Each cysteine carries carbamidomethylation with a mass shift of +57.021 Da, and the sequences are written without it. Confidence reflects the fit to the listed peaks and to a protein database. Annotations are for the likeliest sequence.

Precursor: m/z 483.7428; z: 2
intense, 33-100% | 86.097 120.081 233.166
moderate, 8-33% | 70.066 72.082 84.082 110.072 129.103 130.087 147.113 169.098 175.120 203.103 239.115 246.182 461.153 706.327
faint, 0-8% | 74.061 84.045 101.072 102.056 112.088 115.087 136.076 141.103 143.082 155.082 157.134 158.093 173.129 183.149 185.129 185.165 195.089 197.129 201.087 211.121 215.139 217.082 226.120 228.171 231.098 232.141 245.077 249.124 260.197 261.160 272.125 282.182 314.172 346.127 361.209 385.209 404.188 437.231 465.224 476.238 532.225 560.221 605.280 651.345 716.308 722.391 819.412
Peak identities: y1+ at 147.113; y2+ at 246.182; y3+ at 361.209; y4+ at 476.238; y5+ at 605.280; y6+ at 706.327; y7+ at 819.412; b2+ at 261.160; y1-H2O+ at 129.103; y1-NH3+ at 130.087; y2-H2O+ at 228.171; a2+ at 233.166; internal-LT-H2O at 197.129; internal-TE-CO at 203.103; internal-LT at 215.139; internal-ED-CO at 217.082; internal-TE at 231.098; internal-ED at 245.077; internal-TED at 346.127; internal-TEDD at 461.153; imm(V) at 72.082; imm(T) at 74.061; imm(E-H2O) at 84.045; imm(K-NH3) at 84.082; imm(L/I) at 86.097; imm(E) at 102.056; imm(F) at 120.081
Peptide call: FLTEDDVK
Confidence: very high
Backbone bonds with an ion: 7 of 7; Source protein: Aspartate--tRNA ligase (aspS, A0ABY3Z2Y7); Protein's organism: Streptomyces rimosus

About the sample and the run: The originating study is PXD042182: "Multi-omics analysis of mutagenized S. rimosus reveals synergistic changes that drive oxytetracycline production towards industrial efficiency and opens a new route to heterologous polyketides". Sample organism: Streptomyces rimosus subsp. rimosus. Sample conditions: material: cells. The proteins were cleaved with trypsin. The instrument was Q Exactive HF. The software merged each recognised isotope cluster into one peak at charge 1.